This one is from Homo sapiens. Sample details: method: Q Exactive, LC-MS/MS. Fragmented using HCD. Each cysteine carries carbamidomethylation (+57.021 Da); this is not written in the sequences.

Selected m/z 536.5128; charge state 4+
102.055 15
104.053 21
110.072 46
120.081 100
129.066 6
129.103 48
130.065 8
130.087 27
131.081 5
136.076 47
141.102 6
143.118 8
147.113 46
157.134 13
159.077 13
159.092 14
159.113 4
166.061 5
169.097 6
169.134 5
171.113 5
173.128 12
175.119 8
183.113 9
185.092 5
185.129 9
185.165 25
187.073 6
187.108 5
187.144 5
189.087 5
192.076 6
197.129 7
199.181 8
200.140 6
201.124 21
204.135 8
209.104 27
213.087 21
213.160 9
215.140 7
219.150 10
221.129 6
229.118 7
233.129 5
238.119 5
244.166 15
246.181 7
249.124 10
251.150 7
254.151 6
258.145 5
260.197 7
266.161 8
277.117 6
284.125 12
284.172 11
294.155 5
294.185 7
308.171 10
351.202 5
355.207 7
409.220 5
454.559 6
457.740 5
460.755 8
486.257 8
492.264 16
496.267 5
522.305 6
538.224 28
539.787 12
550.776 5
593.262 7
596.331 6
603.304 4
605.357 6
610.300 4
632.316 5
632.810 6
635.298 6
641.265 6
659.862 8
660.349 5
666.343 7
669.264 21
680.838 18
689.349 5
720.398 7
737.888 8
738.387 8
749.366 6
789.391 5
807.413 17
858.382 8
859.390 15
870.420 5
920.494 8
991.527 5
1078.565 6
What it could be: {"AHVDDMPN[Deamidated]ALSALSDLHAHK": "firm"}
Calculated monoisotopic mass: 2142.0164 Da | Mass error: +2.7 ppm | Stretches of unproven order: A1-H2, N8-A9, S14-D15
Interpreted peaks: {"104.053": "immonium M", "110.072": "immonium H", "129.103": "y1-H2O", "130.087": "y1-NH3", "147.113": "y1", "209.104": "b2", "266.161": "y2-H2O", "284.125": "internal-PN[Deamidated]A", "284.172": "y2", "308.171": "b3", "355.207": "y3", "460.755": "y8(2+)", "492.264": "y4", "496.267": "y9(2+)", "538.224": "b5", "539.787": "y10(2+)", "596.331": "y11(2+)", "605.357": "y5", "669.264": "b6", "680.838": "y13-NH3(2+)", "689.349": "y13(2+)", "737.888": "y14(2+)", "738.387": "y14(2+) 13C", "789.391": "y7-H2O", "807.413": "y7", "920.494": "y8", "991.527": "y9", "1078.565": "y10"}